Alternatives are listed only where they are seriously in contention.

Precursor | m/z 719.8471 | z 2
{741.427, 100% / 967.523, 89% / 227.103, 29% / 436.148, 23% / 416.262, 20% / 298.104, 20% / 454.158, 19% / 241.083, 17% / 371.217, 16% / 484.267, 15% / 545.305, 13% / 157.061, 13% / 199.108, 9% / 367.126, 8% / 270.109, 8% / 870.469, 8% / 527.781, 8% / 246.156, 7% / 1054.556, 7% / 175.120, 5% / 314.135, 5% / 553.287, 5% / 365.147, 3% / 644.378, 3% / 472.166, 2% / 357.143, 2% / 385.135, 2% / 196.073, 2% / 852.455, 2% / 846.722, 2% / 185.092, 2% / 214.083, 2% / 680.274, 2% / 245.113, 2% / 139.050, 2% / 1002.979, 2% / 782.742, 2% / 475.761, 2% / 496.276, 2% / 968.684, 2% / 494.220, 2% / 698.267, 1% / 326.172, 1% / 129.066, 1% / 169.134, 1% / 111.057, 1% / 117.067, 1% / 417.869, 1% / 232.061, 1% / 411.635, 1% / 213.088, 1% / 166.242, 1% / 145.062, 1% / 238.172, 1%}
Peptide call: [Gln->pyro-Glu]-QEGSSPEPVEGLAR (0.99)
Mods: cyclisation to pyroglutamate on the N-terminus | Molecular formula: C60H95N17O24 | Calculated monoisotopic mass: 1437.6736 Da | Precursor error: +4.2 ppm | Share of listed intensity explained: 85% | Bonds covered: 11 of 13 | Order not shown by the fragments: Q1-E2, G11-L12
Explained peaks:
117.067: internal GS-CO
145.062: internal GS
175.120: y1
185.092: internal SP
199.108: internal PE-CO
213.088: a2
227.103: internal PE
241.083: b2
246.156: y2
270.109: a3
298.104: b3
314.135: internal SPE
326.172: internal EPV
357.143: a4
367.126: b4-H2O
371.217: y7++
385.135: b4
416.262: y4
454.158: b5-H2O
472.166: b5
484.267: y9++
496.276: internal PVEGL
527.781: y10++
545.305: y5
644.378: y6
698.267: b7
741.427: y7
852.455: y8-H2O
870.469: y8
967.523: y9
1054.556: y10

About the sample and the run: Derived from Homo sapiens. Enzymatic digestion was performed using trypsin. Fragmentation was done with HCD.